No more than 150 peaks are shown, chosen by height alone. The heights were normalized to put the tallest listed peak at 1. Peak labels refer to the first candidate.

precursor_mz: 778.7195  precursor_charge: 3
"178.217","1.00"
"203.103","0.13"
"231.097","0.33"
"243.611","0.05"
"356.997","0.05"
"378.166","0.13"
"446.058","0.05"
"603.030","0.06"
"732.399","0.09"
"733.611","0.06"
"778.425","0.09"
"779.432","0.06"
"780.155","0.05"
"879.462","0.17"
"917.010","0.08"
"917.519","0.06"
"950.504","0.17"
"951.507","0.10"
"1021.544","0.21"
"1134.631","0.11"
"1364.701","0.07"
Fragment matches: 203.10 is a2; 231.10 is b2; 378.17 is b3; 732.40 is y5; 879.46 is y6; 950.50 is y7; 951.51 is y7 13C; 1021.54 is y8; 1134.63 is y9; 1364.70 is y11
Top hit: TEFLSFMNTELAAFTK(+114.04)NQK
Estimated probability: 90%
Close rivals: none
Elemental formula: C104H160N26O33S | Cleavages seen: 8 of 18 | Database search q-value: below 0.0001 | From protein: Protein S100-A11 (S100A11, P31949) | Protein's organism: Homo sapiens | Measured neutral mass: 2333.137 Da | Order taken from the database: T1-E2, L4-N8, T9-E10, T15-K19

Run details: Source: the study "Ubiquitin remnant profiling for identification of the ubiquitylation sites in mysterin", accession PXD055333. The sample material stems from Homo sapiens. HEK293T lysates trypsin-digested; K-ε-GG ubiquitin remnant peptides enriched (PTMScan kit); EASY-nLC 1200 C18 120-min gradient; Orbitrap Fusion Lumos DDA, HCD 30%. Digestion of the proteins employed trypsin. Acquisition: HCD on Orbitrap Fusion Lumos.